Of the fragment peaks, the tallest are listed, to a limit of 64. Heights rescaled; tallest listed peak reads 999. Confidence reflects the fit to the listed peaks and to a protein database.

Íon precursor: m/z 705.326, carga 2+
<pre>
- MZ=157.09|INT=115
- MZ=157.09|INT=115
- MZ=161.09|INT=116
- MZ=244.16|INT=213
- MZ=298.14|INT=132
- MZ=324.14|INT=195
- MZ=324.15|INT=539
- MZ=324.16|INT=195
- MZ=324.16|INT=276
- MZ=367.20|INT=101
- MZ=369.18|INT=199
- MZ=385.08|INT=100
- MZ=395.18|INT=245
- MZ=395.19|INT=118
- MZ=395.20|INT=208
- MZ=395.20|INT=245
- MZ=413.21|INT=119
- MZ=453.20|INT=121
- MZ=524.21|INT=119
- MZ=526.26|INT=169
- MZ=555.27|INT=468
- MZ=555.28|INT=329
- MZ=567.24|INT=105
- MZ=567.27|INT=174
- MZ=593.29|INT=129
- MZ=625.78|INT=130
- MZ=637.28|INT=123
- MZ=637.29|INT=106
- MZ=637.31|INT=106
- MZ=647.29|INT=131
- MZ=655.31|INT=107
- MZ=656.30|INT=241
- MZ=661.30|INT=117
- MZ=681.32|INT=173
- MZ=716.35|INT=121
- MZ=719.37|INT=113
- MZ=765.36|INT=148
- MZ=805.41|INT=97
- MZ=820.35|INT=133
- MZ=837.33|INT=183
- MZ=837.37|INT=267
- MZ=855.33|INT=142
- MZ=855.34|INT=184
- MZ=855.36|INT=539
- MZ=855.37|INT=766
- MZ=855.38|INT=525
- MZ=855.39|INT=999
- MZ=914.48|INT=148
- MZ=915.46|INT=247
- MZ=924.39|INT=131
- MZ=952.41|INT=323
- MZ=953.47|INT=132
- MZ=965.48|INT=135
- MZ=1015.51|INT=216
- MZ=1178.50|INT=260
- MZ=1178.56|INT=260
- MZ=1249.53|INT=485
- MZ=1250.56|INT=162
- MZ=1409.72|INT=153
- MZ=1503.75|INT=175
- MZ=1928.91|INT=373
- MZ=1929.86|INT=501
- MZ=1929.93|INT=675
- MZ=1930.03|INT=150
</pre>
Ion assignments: 161.09 y_2+ | 555.28 y_6+ | 526.26 b_6+ | 655.31 b_7+ | 855.37 b_9+ | 952.41 b_10+ | 1178.50 b_12+ | 1249.53 b_13+ | 637.29 b_7-H2O+ | 837.37 b_9-H2O+
Match: APQAGTEPCPPEAAA 0.90
Mods: none
Calculated monoisotopic mass: 1408.6293 Da
Cleavages seen: 6 of 14
From protein: Cation-independent mannose-6-phosphate receptor (IGF2R, P11717)
Order not fixed by the main ion series: A1-T6, P8-C9, P11-E12

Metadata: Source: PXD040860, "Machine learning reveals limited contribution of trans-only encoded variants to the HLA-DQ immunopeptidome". The material is from Homo sapiens. Sample conditions: run type: fraction series; strain: IHW09093; material: HLA-homozygous B lymphoblastoid cells; medium: RPMI with 15% fetal bovine serum and sodium pyruvate; extract: HLA-DQ-bound peptides (SPVL3 antibody affinity eluate); fraction: RP-HPLC fraction 16. No enzymatic digestion preceded the measurement of these peptides. The instrument was TripleTOF 5600.